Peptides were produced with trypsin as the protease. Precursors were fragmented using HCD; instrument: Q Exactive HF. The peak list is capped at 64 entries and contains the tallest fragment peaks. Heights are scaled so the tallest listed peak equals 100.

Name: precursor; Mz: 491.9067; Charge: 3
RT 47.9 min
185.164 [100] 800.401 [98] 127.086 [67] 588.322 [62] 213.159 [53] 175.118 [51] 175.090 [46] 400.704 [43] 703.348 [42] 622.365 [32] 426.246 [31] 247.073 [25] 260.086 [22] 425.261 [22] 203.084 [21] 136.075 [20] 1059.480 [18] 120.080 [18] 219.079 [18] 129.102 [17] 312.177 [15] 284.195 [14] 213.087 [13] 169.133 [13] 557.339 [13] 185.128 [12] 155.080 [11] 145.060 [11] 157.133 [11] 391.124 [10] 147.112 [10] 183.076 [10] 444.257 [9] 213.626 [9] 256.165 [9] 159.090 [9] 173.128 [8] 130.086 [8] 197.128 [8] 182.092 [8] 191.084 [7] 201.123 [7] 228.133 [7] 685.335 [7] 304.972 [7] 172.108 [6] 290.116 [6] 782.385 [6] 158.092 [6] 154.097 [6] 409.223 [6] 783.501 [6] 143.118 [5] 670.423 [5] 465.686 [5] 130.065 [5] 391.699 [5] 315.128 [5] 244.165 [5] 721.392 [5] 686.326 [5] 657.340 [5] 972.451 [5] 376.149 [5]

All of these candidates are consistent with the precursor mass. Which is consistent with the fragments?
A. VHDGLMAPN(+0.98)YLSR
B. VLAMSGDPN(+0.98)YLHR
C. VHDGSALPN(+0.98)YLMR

Answer: B, VLAMSGDPN(+0.98)YLHR.

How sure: secure
Annotated peaks: Imm-Y 136.075, int. SG 145.060, int. LA-CO 157.133, y1-NH3 158.092, int. AM-CO 175.090, y1 175.118, int. LA 185.128, a2 185.164, int. MS-CO 191.084, int. AM 203.084, int. DP 213.087, b2 213.159, int. MS 219.079, int. SGD 260.086, b3 284.195, int. AMS 290.116, y2 312.177, int. PN(+0.98)Y 376.149, int. MSGD 391.124, y6²⁺ 400.704, y3 425.261, y4 588.322, y5-NH3 686.326, y5 703.348, y6 800.401, y8 972.451, y9 1059.480